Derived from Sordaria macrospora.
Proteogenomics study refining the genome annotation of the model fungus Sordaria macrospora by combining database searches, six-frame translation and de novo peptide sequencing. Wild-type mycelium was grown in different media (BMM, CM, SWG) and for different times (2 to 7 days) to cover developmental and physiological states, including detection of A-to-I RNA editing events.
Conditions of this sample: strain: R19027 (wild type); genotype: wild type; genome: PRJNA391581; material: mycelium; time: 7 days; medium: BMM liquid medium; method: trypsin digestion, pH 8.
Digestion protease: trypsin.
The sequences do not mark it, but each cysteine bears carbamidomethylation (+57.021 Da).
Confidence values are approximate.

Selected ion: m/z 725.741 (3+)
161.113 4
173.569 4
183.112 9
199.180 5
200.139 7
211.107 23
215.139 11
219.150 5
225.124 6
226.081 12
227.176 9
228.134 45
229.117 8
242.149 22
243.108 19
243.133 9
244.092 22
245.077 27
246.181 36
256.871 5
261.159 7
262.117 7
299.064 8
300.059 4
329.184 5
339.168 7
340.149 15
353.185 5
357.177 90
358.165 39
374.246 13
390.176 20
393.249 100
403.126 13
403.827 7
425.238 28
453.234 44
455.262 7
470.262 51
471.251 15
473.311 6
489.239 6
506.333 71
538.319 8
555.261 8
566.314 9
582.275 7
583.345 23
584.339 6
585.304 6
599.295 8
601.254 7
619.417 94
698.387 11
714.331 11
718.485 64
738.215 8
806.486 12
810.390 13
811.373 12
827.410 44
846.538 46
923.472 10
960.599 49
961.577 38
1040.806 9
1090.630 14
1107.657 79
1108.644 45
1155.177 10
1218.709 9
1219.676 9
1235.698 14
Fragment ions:
mz,ion
246.181,y2 +VK
393.249,y3 +F
506.333,y4 +I
619.417,y5 +I
718.485,y6 +V
846.538,y7 +Q
1107.657,y9 +FN
228.134,b2 +LN
357.177,b3 +E
470.262,b4 +L
583.345,b5 +L
827.410,b7 +DE
1090.630,y9-NH3
211.107,b2-NH3
339.168,b3-H2O
340.149,b3-NH3
453.234,b4-NH3
566.314,b5-NH3
810.390,b7-NH3
923.472,b8-NH3
200.139,a2
329.184,a3
199.180,int LL-CO
215.139,int EL-CO
225.124,int EL-H2O
226.081,int NE-H2O
227.176,int LL
229.117,int LD
242.149,int LQ
243.108,int NQ
243.133,int EL
244.092,int NE
245.077,int DE
261.159,int IF
262.117,int FN
374.246,int IIF
390.176,int QFN
455.262,int NQVI
473.311,int VIIF
First choice: LNELLDELQFNQVIIFVK
Conf.: 99%
PTMs: none; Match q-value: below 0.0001; Source protein: ATP-dependent RNA helicase SUB2 (SMACR_05233, A0A8S8ZT97); Organism: Sordaria macrospora; Stretches of unproven order: L1-N2, D6-E7, L8-Q9, F10-N11, V17-K18